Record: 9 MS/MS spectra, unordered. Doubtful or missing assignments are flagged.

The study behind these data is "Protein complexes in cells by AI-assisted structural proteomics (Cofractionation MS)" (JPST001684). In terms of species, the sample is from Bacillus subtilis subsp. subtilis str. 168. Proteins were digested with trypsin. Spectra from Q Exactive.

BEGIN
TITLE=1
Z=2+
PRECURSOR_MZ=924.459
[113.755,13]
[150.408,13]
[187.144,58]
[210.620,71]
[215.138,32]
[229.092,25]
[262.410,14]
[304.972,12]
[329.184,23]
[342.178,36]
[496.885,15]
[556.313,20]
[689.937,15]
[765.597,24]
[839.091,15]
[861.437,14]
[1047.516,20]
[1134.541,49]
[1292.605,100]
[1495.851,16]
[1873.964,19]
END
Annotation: 861.437 [y8] | 1047.516 [y10 +GE] | 1134.541 [y11 +S] | 1292.605 [y13 +SA] | 215.138 [b2 +TI] | 329.184 [b3 +N] | 556.313 [b5 +NL] | 187.144 [a2] | 229.092 [internal NN] | 342.178 [internal INN]
Matches: {"TINNLSASGENLTAAESR": "good"}
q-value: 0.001 | Order not shown by the fragments: T1-I2, N4-L5, S6-A7, G9-E10, N11-R18

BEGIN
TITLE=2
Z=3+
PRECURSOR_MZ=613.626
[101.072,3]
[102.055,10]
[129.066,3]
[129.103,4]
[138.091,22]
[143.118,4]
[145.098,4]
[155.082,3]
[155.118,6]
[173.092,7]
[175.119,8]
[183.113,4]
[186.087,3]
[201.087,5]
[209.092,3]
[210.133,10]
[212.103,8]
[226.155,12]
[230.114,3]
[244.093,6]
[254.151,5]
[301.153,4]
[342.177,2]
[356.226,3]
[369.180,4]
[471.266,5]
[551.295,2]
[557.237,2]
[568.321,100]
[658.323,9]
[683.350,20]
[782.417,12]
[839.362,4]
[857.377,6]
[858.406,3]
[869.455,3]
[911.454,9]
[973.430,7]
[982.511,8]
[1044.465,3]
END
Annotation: no assignments
Matches: unidentified

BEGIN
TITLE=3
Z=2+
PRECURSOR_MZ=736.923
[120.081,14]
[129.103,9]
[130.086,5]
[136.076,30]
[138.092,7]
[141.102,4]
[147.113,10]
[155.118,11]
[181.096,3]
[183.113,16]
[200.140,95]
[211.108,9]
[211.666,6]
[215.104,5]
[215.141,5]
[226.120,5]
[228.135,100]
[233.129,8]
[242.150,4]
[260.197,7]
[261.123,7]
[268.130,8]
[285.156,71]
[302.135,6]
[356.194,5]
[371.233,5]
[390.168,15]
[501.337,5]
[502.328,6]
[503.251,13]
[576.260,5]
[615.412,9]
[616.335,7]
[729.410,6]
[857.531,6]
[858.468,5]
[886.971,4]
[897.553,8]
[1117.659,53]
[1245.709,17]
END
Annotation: 147.113 [y1 +K] | 260.197 [y2 +I] | 502.328 [y4 +LQ(+0.98)] | 615.412 [y5 +L] | 857.531 [y7 +EL] | 1117.659 [y9 +PY] | 1245.709 [y11 +GA] | 228.135 [b2 +NL] | 285.156 [b3 +G] | 356.194 [b4 +A] | 129.103 [y1-H2O] | 130.086 [y1-NH3] | 211.108 [b2-NH3] | 268.130 [b3-NH3] | 200.140 [a2] | 226.120 [internal GAP] | 233.129 [internal PY-CO] | 242.150 [internal LGA] | 261.123 [internal PY] | 390.168 [internal PYE] | 503.251 [internal PYEL] | 616.335 [internal PYELL] | 136.076 [imm Y]
Matches: {"NLGAPYELLLQ(+0.98)IK": "good"}
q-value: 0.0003 | Order not shown by the fragments: N1-L2, P5-Y6, E7-L8, L10-Q11

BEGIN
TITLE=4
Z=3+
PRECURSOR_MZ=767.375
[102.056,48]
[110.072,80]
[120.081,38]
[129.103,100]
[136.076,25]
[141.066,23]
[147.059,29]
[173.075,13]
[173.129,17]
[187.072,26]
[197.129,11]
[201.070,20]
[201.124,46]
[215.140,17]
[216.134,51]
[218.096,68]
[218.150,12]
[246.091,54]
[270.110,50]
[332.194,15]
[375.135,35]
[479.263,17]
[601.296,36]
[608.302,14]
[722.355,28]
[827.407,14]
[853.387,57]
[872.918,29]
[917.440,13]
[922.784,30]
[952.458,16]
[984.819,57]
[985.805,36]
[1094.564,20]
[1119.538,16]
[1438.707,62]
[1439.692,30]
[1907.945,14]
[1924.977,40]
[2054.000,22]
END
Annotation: 218.150 [y2 +AK] | 332.194 [y3 +N] | 479.263 [y4 +F] | 608.302 [y5 +E] | 722.355 [y6 +N] | 853.387 [y7 +M] | 952.458 [y8 +V] | 1438.707 [y12] | 827.407 [y14²⁺ +SK] | 1924.977 [y17 +ASL] | 2054.000 [y18 +E] | 246.091 [b2 +AC[+71.0371]] | 375.135 [b3 +E] | 129.103 [y1-H2O] | 201.124 [y2-NH3] | 1907.945 [y17-NH3] | 601.296 [b11-NH3²⁺] | 218.096 [a2] | 216.134 [internal SK] | 102.056 [imm E] | 120.081 [imm F]
Matches: {"AC[+71.0371]EASLSKPFLEVMNEFNAK at M+1": "good"}

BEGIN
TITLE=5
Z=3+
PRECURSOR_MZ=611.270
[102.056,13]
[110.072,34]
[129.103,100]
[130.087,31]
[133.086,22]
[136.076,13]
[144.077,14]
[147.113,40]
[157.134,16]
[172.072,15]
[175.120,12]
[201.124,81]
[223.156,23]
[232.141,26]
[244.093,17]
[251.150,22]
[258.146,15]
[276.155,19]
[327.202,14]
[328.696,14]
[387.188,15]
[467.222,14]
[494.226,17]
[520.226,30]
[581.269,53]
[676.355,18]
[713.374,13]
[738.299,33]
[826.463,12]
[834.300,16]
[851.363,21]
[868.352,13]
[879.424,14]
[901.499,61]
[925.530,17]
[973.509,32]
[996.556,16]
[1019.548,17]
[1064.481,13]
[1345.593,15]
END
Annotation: 147.113 [y1 +K] | 276.155 [y2 +E] | 520.226 [y4 +DE] | 738.299 [y5 +W(+31.99)] | 1345.593 [y10] | 172.072 [b2 +NG] | 868.352 [b8] | 129.103 [y1-H2O] | 130.087 [y1-NH3] | 258.146 [y2-H2O] | 387.188 [y3-H2O] | 144.077 [a2] | 102.056 [imm E] | 110.072 [imm H]
Matches: {"NGSEVHDEIIW(+31.99)DEEK": "good"}
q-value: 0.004 | Order not shown by the fragments: N1-G2, S3-V5, H6-E8, D12-E13

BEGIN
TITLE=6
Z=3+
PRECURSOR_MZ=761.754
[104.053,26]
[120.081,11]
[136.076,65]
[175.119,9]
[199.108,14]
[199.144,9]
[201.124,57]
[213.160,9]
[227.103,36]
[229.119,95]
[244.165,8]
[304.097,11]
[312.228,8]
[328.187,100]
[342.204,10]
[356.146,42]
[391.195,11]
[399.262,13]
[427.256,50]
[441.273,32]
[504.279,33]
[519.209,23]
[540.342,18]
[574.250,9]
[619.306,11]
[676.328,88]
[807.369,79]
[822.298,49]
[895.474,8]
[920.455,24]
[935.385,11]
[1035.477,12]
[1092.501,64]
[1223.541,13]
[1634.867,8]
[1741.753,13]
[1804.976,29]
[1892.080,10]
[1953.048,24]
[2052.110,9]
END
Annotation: no assignments
Matches: unidentified

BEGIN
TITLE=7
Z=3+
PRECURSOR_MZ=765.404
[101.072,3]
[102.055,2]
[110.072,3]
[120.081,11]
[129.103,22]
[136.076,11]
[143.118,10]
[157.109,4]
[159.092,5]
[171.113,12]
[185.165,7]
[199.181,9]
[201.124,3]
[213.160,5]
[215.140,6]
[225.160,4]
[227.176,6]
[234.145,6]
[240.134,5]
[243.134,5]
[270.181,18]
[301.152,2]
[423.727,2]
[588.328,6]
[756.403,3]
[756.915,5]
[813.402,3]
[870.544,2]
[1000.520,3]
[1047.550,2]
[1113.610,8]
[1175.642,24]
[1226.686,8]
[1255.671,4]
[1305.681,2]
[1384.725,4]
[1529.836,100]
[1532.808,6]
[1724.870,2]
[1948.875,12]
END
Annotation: 234.145 [y2 +SK] | 1175.642 [y10] | 588.328 [y10²⁺] | 1532.808 [y15] | 171.113 [b2 +GI] | 270.181 [b3 +V] | 129.103 [y1-H2O] | 143.118 [a2] | 301.152 [internal SGGV] | 102.055 [imm E] | 120.081 [imm F] | 136.076 [imm Y]
Matches: {"GIVIESYGSGGVPFE(+14.02)GRDILSK": "speculative", "GIVIESYGSGGVPFEGR(+14.02)DILSK": "speculative", "GIVIESYGSGGVPFEGRD(+14.02)ILSK": "speculative"}

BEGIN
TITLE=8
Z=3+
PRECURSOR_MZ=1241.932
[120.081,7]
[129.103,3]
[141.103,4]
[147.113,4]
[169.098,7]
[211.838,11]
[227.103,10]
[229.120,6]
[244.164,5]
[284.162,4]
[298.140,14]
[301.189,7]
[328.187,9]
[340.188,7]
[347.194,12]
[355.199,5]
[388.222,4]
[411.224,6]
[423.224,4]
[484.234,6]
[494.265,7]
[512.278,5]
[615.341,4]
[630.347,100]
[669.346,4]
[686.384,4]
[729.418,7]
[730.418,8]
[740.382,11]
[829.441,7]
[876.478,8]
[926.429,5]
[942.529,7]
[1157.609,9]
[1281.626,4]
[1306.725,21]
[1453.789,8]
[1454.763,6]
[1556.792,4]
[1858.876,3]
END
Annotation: 147.113 [y1 +K] | 244.164 [y2 +P] | 301.189 [y3 +G] | 388.222 [y4 +S] | 615.341 [y6 +NL] | 686.384 [y7 +A] | 829.441 [y8 +E(+14.02)] | 942.529 [y9 +I] | 1157.609 [y11 +SQ] | 129.103 [y1-H2O] | 284.162 [y3-NH3] | 669.346 [y7-NH3] | 120.081 [imm F]
Matches: {"SNGLFYTPDAEDPQFTDVVEIDLSQIE(+14.02)ANLSGPK": "tentative"}

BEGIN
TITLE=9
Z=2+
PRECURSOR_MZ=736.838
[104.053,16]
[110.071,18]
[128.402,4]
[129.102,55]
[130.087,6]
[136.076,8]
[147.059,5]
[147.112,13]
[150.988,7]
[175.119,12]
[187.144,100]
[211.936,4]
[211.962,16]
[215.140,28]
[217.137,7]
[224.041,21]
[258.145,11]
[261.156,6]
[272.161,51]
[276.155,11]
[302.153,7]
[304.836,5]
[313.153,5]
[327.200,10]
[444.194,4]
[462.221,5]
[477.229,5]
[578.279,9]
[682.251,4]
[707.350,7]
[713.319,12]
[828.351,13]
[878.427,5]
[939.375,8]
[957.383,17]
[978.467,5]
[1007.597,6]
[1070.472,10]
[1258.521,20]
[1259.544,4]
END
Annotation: 147.112 [y1 +K] | 276.155 [y2 +E] | 462.221 [y4 +AD] | 713.319 [y6 +NH] | 828.351 [y7 +N(+0.98)] | 957.383 [y8 +E] | 1070.472 [y9 +I] | 1258.521 [y11 +GM] | 215.140 [b2 +TL] | 272.161 [b3 +G] | 129.102 [y1-H2O] | 130.087 [y1-NH3] | 258.145 [y2-H2O] | 939.375 [y8-H2O] | 187.144 [a2] | 302.153 [internal LGM] | 104.053 [imm M] | 110.071 [imm H]
Matches: {"TLGMIEN(+0.98)NHADEK": "firm"}
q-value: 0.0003 | Order not shown by the fragments: T1-L2, N8-H9, A10-D11